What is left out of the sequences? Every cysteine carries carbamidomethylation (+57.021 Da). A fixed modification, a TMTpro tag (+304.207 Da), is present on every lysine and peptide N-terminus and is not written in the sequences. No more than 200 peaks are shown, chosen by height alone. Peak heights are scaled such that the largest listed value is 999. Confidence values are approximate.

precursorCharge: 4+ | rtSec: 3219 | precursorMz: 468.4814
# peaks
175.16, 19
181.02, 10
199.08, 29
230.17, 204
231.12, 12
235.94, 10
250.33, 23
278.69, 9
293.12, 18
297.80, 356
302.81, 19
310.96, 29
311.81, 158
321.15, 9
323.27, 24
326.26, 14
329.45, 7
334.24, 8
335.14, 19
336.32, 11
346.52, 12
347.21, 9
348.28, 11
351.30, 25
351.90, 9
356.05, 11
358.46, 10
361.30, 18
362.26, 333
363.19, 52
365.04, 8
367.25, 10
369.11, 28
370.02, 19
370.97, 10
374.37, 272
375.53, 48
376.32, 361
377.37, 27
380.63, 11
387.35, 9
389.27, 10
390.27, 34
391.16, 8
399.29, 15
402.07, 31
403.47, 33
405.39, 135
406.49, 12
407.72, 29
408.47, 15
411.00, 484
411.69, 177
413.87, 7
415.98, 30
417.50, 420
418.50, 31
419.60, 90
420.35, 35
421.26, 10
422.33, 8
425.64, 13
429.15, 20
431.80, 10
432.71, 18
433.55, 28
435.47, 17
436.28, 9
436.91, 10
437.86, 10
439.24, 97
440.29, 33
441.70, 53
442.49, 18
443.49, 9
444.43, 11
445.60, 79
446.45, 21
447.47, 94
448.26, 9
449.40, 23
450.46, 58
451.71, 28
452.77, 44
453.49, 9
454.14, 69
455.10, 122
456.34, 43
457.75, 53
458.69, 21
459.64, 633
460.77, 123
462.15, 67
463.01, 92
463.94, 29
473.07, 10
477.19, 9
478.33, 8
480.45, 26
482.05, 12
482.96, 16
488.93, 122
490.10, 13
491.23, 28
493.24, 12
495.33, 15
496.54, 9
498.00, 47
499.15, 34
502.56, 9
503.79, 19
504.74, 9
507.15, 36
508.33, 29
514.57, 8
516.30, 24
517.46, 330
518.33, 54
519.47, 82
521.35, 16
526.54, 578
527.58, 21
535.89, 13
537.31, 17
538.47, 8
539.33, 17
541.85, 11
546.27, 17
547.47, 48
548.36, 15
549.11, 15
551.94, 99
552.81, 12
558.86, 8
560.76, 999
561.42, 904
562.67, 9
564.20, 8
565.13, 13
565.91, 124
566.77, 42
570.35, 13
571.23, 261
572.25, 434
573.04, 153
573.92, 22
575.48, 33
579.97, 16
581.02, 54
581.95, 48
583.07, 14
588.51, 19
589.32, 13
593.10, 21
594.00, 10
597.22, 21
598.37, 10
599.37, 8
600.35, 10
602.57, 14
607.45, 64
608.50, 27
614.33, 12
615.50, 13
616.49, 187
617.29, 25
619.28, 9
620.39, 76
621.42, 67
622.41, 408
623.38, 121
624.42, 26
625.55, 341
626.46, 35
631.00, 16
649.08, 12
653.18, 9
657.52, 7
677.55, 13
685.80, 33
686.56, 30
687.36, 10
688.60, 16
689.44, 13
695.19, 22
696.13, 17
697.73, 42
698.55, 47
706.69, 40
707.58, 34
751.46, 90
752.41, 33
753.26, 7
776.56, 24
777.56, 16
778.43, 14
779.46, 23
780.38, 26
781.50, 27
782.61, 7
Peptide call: GPYES(-h2o)GSGHSSGLGHR [toss-up]; alternatively GPYESGS(-h2o)GHSSGLGHR [long shot]; alternatively GPYESGSGHS(-h2o)SGLGHR [long shot]
These differ only in where the modification sits.
Taxon: Homo sapiens | Precursor neutral mass: 1869.896 Da
Peak annotations (best match): {"526.54": "y11++", "560.76": "y12++", "374.37": "y12+++", "625.55": "y13++", "417.50": "y13+++", "362.26": "b1", "622.41": "b3", "751.46": "b4", "488.93": "y10-H2O++", "551.94": "y12-H2O++", "616.49": "y13-H2O++", "363.19": "b1 M+1", "752.41": "b4 M+1"}

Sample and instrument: This sample is of Homo sapiens origin. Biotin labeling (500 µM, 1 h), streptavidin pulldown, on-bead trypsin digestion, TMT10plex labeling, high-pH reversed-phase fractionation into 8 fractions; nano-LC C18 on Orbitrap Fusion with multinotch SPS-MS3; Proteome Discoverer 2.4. Conditions of this sample: strain: HEK293A; material: cells; extract: streptavidin pulldown of biotinylated proteins; multiplexed conditions: Galphaq(Q209L)-TurboID, Galphaq(wild type)-TurboID, TurboID-CaaX control. Digestion was done with trypsin. Acquisition details: instrument Orbitrap Fusion, fragmentation CID. Low-resolution MS/MS; allow 0.5 m/z on fragment masses.